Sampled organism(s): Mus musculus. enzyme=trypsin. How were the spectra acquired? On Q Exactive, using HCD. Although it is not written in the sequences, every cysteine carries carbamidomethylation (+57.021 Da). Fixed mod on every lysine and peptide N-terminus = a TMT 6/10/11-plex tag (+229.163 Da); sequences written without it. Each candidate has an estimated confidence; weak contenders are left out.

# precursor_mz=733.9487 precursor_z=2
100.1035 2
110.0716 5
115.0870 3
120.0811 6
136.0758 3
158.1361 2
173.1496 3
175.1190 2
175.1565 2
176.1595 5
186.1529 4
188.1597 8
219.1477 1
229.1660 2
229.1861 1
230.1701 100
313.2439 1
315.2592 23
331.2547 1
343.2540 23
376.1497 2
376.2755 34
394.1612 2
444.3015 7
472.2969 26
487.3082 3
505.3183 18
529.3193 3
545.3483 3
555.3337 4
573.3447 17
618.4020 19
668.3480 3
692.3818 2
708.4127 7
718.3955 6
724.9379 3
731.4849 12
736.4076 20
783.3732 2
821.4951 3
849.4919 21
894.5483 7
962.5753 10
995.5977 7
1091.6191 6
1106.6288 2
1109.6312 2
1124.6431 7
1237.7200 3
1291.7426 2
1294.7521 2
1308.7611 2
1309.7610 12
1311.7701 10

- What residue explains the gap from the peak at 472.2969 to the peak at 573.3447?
  Between the peaks lies a gap of 101.0478, matching threonine (T), for which the residue mass is 101.0477.

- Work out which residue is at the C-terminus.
  That is lysine (K).

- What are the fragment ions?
  136.0758 -> imm Y, 230.1701 -> whole tag, 315.2592 -> a1, 343.2540 -> b1, 376.1497 -> ETY-H2O internal, 376.2755 -> y1, 394.1612 -> ETY internal, 444.3015 -> a2, 472.2969 -> b2, 487.3082 -> y2-H2O, 505.3183 -> y2, 545.3483 -> a3, 555.3337 -> b3-H2O, 573.3447 -> b3, 618.4020 -> y3, 708.4127 -> a4, 718.3955 -> b4-H2O, 724.9379 -> precursor-H2O 2+, 731.4849 -> y4, 736.4076 -> b4, 821.4951 -> a5, 849.4919 -> b5, 894.5483 -> y5, 962.5753 -> b6, 995.5977 -> y6, 1091.6191 -> b7, 1106.6288 -> y7-H2O, 1124.6431 -> y7

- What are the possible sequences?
  1. IETYLLEK (prob. 0.99)